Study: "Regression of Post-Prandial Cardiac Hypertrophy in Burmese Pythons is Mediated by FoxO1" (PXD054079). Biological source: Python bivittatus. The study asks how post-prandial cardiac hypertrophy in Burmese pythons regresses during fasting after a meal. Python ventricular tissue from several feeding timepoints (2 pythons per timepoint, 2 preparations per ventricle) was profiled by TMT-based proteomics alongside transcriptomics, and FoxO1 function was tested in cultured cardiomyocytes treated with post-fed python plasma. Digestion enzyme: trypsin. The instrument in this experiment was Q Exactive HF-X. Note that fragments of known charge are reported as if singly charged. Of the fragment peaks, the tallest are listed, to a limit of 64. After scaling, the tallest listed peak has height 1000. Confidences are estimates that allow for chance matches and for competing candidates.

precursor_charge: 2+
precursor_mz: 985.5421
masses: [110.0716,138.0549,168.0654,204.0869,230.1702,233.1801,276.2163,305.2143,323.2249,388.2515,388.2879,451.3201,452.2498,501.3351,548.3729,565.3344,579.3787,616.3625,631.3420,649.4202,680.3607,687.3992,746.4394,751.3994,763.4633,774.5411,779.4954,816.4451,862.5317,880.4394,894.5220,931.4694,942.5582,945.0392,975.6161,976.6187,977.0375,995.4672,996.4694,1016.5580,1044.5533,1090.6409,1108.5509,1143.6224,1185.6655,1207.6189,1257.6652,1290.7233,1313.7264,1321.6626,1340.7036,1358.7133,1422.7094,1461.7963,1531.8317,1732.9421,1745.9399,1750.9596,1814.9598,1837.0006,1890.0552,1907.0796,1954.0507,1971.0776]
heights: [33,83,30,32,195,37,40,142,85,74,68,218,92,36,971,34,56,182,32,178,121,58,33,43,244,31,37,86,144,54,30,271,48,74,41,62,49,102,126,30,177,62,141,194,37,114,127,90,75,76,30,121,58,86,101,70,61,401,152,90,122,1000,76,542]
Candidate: [TMTpro]-M[Oxidation]LDAEDIVNTPK[TMTpro]
Estimated probability: 0.99
Modifications: a TMTpro tag on the N-terminus, oxidation on M1 and a TMTpro tag on K12
Theoretical neutral mass: 1969.0687 Da
Intensity explained: 52%
Bond coverage: 11 of 11
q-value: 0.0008
Observed mass: 1969.070 Da
Order taken from the database: none
Assigned peaks: 305.2143 intact tag; 451.3201 y1; 452.2498 b1; 501.3351 b2-CH4SO; 548.3729 y2; 565.3344 b2; 616.3625 b3-CH4SO; 649.4202 y3; 680.3607 b3; 687.3992 b4-CH4SO; 746.4394 y4-NH3; 751.3994 b4; 763.4633 y4; 816.4451 b5-CH4SO; 862.5317 y5; 880.4394 b5; 931.4694 b6-CH4SO; 975.6161 y6; 995.4672 b6; 996.4694 b6 iso1; 1044.5533 b7-CH4SO; 1090.6409 y7; 1108.5509 b7; 1143.6224 b8-CH4SO; 1207.6189 b8; 1257.6652 b9-CH4SO; 1290.7233 y9; 1321.6626 b9; 1358.7133 b10-CH4SO; 1422.7094 b10